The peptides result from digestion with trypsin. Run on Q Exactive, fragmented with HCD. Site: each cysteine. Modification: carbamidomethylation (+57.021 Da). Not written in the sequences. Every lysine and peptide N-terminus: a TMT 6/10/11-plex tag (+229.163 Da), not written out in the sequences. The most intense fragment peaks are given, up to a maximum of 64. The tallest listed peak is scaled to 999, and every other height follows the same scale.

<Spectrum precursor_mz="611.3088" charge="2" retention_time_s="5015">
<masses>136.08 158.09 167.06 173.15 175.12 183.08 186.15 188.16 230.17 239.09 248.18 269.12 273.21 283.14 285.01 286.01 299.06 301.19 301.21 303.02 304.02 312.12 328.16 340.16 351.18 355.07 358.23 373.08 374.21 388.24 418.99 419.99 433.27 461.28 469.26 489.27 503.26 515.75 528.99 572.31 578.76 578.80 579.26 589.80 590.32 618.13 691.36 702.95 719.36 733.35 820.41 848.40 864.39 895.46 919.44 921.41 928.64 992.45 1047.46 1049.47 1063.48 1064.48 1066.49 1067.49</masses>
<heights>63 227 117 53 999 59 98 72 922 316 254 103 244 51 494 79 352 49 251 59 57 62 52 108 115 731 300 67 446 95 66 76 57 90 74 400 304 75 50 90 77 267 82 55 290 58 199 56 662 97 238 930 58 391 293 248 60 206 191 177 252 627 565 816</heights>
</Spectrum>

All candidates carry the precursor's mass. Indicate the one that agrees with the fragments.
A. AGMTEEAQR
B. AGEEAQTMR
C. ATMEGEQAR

Candidate A. Count the b and y ions that match: 13 for A, 5 for B and 7 for C.

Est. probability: 0.99
Peaks accounted for: 175.12 = y1, 848.40 = b6, 230.17 = tag ion, 719.36 = b5, 374.21 = y3, 489.27 = b3, 503.26 = y4, 358.23 = b2, 919.44 = b7, 590.32 = b4, 301.21 = b1, 921.41 = y8, 273.21 = a1, 820.41 = a6, 158.09 = y1-NH3, 691.36 = a5, 733.35 = y6, 572.31 = b4-H2O, 461.28 = a3, 864.39 = y7